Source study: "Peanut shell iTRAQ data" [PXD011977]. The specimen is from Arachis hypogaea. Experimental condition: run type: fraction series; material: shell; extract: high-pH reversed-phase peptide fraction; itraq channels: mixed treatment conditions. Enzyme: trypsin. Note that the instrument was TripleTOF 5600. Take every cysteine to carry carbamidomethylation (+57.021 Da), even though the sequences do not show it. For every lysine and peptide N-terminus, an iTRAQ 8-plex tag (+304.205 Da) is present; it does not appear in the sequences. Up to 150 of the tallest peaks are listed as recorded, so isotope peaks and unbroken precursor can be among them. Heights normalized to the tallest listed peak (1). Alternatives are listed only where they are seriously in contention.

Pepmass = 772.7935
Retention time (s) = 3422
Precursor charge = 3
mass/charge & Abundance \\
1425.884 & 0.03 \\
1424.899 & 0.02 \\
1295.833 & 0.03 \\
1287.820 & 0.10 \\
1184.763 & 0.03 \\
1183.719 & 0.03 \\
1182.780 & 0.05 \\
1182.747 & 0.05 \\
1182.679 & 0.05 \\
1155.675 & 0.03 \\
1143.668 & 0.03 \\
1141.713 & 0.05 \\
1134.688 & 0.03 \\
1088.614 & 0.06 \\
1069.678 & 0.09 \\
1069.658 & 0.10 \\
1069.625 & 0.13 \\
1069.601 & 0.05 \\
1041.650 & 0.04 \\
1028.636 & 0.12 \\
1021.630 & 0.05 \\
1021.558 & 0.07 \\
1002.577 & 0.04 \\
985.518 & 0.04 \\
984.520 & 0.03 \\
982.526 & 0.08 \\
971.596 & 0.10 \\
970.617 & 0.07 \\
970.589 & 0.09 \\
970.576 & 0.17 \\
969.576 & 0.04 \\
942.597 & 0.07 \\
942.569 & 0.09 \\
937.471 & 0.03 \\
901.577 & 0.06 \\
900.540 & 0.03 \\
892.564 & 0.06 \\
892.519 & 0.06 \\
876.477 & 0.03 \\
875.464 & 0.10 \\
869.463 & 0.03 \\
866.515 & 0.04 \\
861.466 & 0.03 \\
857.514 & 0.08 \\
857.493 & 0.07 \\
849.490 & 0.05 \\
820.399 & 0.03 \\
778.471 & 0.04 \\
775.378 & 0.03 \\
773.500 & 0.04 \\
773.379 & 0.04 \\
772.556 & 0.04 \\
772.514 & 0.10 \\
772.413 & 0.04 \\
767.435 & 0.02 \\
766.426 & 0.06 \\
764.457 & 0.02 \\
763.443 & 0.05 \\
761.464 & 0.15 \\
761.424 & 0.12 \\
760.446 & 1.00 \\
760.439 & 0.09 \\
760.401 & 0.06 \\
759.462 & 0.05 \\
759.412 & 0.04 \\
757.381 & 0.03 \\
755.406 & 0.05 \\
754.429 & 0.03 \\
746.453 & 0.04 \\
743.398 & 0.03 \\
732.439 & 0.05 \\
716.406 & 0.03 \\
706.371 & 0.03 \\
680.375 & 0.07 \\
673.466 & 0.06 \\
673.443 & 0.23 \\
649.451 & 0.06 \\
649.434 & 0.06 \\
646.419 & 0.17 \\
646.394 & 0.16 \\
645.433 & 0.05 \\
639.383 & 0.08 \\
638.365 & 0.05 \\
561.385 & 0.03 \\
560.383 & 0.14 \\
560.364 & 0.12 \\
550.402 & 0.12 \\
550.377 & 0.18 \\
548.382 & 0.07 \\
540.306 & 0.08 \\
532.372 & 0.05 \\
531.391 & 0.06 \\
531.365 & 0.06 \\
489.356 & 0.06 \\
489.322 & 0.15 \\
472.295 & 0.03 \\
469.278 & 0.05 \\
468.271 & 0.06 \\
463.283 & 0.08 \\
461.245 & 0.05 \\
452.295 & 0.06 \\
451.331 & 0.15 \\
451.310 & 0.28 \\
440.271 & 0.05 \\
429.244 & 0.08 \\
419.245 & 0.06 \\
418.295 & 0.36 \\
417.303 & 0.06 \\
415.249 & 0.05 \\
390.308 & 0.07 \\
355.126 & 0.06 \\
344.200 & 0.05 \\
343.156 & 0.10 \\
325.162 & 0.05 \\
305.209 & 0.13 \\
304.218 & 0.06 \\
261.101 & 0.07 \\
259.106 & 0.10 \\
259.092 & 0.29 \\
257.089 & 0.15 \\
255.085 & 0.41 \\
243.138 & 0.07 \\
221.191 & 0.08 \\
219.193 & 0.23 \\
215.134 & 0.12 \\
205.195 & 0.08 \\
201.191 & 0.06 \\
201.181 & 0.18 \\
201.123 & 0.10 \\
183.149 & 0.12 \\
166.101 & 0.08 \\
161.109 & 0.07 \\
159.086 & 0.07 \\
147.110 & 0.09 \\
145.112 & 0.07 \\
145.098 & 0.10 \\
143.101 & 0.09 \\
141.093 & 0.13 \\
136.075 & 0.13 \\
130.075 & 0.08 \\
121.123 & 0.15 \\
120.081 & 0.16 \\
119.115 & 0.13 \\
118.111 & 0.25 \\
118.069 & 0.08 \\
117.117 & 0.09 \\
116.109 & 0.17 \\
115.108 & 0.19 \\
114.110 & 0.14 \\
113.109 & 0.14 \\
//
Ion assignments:
113.109	reporter ion
114.110	reporter ion
115.108	reporter ion
116.109	reporter ion
117.117	reporter ion
118.111	reporter ion
119.115	reporter ion
121.123	reporter ion
305.209	cleaved tag
390.308	a1
418.295	b1
451.310	y1
531.391	b2
532.372	y2-H2O
550.377	y2
646.419	b3
649.451	y3
760.446	b4
761.464	y4-NH3
857.493	b5
970.589	b6
971.596	b6 isotope
1041.650	a7
1069.658	b7
1182.747	b8
1295.833	b9
Putative IDs:
1) LLDNPIVLIENEVVK, probability 99%
Elemental formula: C92[13C]14H182N24[15N]2O30
Calculated mass: 2315.3926 Da
Share of listed intensity explained: 31%
Cleavages seen: 12 of 14
Stretches of unproven order: E10-E12